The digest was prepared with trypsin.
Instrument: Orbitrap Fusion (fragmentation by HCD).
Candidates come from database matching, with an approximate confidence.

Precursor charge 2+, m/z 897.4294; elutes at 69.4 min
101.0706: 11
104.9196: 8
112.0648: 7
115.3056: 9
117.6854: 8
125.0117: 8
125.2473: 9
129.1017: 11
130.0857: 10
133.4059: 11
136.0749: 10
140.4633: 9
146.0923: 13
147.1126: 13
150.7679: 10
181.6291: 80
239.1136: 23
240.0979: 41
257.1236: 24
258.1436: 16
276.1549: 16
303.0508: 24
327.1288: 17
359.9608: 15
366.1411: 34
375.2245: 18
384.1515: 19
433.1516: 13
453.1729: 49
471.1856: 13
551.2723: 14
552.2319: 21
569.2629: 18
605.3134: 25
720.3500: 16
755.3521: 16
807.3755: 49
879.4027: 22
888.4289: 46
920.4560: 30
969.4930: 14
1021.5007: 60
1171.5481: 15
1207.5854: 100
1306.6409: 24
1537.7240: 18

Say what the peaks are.
101.0706 a1, 129.1017 y1-H2O, 130.0857 y1-NH3, 147.1126 y1, 239.1136 b2-H2O, 240.0979 b2-NH3, 257.1236 b2, 258.1436 y2-H2O, 276.1549 y2, 327.1288 b3-NH3, 375.2245 y3, 384.1515 b4-NH3, 471.1856 b5-NH3, 569.2629 b6-H2O, 605.3134 y5, 720.3500 y6, 755.3521 b7-H2O, 807.3755 y7, 888.4289 prec-H2O^2, 920.4560 y8, 969.4930 b9-H2O, 1021.5007 y9, 1171.5481 b11-H2O, 1207.5854 y10, 1306.6409 y11, 1537.7240 y14

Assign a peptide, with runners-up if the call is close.
QQSGSVWTLSDTEVEK
Est. probability: 99%